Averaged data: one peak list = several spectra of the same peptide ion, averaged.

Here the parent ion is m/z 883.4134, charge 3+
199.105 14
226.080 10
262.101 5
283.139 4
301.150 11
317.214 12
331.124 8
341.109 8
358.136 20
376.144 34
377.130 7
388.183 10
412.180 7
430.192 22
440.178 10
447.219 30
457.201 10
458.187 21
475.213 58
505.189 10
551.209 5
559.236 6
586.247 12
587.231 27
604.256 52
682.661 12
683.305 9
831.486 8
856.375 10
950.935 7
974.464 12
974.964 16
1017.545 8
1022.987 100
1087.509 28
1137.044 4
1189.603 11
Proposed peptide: SSSNVEPPEFGAAADGDADRNMILGK
Estimated confidence: highly likely, 90%
Other contenders: none found
Mods: none | Theoretical neutral mass: 2647.2184 Da
Explained peaks: y20++ at 1022.987 | b5 at 475.213 | b6 at 604.256 | b4 at 376.144 | a5 at 447.219 | y21++ at 1087.509 | b6-NH3 at 587.231 | internal SNVE at 430.192 | b5-NH3 at 458.187 | b4-H2O at 358.136 | y19++ 13C at 974.964 | y19++ at 974.464 | b6-H2O at 586.247 | y3 at 317.214 | internal SNV at 301.150 | y11 at 1189.603 | internal SSNV at 388.183 | b5-H2O at 457.201 | b7-H2O at 683.305 | y7 at 831.486 | y9 at 1017.545 | b3 at 262.101 | internal SNV-H2O at 283.139 | y22++ at 1137.044

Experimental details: The biological material was derived from Zea mays. Fragment ions were generated by CID.